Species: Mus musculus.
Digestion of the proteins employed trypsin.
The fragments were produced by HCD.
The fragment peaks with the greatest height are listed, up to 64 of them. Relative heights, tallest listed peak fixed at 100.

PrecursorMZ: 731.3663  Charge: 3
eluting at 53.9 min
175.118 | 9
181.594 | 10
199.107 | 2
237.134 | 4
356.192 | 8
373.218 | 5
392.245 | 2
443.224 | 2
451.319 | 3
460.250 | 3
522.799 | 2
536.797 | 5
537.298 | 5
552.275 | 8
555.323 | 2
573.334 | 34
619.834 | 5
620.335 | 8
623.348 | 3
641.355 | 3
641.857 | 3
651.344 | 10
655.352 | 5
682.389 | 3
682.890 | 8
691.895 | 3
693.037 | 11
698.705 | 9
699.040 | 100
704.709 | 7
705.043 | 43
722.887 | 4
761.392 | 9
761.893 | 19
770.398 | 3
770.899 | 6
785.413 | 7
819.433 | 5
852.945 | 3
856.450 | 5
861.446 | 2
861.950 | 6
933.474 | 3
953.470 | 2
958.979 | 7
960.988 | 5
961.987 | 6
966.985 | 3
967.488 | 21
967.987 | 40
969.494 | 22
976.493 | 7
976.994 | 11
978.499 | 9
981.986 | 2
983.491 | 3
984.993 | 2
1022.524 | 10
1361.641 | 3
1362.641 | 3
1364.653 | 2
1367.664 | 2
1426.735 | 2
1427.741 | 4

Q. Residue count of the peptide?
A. The peptide has 17 residues.

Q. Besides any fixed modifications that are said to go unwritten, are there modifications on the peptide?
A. Yes, this peptide has a TMTpro tag on the N-terminus, carbamidomethylation on C2 and phosphorylation on S9.

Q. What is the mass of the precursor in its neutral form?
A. Computed: 2191.077 Da. Method: (m/z − 1.00728) × 3.

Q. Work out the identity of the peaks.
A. 175.118 y1; 373.218 y3; 460.250 y4; 573.334 y5; 785.413 y7; 856.450 y8; 392.245 b1; 552.275 b2; 651.344 b3; 819.433 b5; 536.797 b7(2+); 356.192 y3-17; 443.224 y4-17; 555.323 y5-18; 1022.524 y10-98; 619.834 b9-98(2+); 655.352 b10-98(2+); 761.392 b12-98(2+); 861.446 b14-98(2+); 623.348 a3; 698.705 p-98(3+); 537.298 b7(2+) 13C; 620.335 b9-98(2+) 13C

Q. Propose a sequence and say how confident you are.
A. (+304.21)-SC(+57.02)VPAPRPS(+79.97)APDLSPTR 0.99